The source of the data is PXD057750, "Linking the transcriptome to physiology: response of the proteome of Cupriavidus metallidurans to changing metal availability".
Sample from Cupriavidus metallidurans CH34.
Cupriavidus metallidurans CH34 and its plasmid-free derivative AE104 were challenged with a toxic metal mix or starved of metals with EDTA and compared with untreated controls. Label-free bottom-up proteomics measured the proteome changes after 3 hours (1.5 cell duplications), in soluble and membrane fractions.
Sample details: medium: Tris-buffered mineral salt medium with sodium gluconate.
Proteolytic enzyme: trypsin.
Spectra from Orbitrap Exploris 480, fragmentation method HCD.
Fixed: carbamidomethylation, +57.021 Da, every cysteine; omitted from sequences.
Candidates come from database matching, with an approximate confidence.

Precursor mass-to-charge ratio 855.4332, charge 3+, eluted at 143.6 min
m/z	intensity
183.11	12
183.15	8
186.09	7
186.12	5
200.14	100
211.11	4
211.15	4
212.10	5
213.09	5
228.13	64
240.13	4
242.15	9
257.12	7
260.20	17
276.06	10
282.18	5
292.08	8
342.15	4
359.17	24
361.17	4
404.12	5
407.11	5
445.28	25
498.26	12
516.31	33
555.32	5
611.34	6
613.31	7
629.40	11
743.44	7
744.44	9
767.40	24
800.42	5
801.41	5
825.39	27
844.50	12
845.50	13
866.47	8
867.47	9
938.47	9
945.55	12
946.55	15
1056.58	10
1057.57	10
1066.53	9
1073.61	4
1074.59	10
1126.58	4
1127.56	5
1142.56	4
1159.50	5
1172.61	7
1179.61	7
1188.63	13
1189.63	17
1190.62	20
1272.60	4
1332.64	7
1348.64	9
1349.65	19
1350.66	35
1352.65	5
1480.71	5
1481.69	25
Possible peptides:
1. GAVGADALM(+15.99)GDGAGILIQIPDQFYR, 90%
Modifications: oxidation on M9; Elemental formula: C113H178N30O36S; Theoretical neutral mass: 2563.2741 Da; Precursor mass error: +1.4 ppm; Matched intensity: 31%; Precursor neutral mass: 2563.278 Da; Order taken from the database: G1-V3, G4-G14, P20-D21, Q22-R25
Fragment matches:
GAG internal: 186.09
a3: 200.14
b3: 228.13
AGI internal: 242.15
y4: 613.31
y6: 825.39
y7: 938.47
y8: 1066.53
b14: 1159.50
y9: 1179.61
b15: 1272.60